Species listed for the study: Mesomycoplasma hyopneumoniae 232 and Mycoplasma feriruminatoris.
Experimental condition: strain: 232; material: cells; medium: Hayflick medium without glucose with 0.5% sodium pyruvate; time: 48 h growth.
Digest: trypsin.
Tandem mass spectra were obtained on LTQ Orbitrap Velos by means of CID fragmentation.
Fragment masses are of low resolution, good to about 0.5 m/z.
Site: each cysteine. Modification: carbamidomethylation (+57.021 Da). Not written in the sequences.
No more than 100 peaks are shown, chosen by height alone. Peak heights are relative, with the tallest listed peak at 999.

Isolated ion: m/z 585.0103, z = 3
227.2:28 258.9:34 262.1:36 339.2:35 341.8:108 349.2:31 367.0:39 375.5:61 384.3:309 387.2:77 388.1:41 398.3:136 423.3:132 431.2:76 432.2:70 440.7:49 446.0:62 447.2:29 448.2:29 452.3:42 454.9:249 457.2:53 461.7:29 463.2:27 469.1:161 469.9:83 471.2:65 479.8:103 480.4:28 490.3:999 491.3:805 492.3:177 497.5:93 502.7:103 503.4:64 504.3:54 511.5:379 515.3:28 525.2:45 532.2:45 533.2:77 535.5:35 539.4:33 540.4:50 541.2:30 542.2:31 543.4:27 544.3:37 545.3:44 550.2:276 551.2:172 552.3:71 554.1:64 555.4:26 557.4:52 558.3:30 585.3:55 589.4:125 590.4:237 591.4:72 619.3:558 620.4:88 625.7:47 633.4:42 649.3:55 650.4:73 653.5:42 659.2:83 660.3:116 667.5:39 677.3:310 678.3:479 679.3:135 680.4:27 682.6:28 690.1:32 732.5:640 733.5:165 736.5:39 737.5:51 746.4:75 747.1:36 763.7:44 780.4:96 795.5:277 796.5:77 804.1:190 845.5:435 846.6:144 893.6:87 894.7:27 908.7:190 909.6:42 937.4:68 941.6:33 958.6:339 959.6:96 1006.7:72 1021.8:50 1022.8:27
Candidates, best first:
1. KVGVSNPLILLDEIDK - firm, 99%
Modifications: none; Organism: Mesomycoplasma hyopneumoniae; Order not shown by the fragments: K1-V4, S5-P7, D12-I14, D15-K16
Explained peaks: y2 = 262.1; b7++ = 341.8; b4 = 384.3; b8++ = 398.3; y7++ = 423.3; b9++ = 454.9; y8++ = 479.8; b10++ = 511.5; y5 = 619.3; y5 13C = 620.4; y6 = 732.5; y6 13C = 733.5; b14++ = 746.4; b8 = 795.5; b8 13C = 796.5; b15++ or y15-H2O++ = 804.1; y7 = 845.5; y7 13C = 846.6; b9 = 908.7; b9 13C = 909.6; y8 = 958.6; y8 13C = 959.6; b10 = 1021.8; b10 13C = 1022.8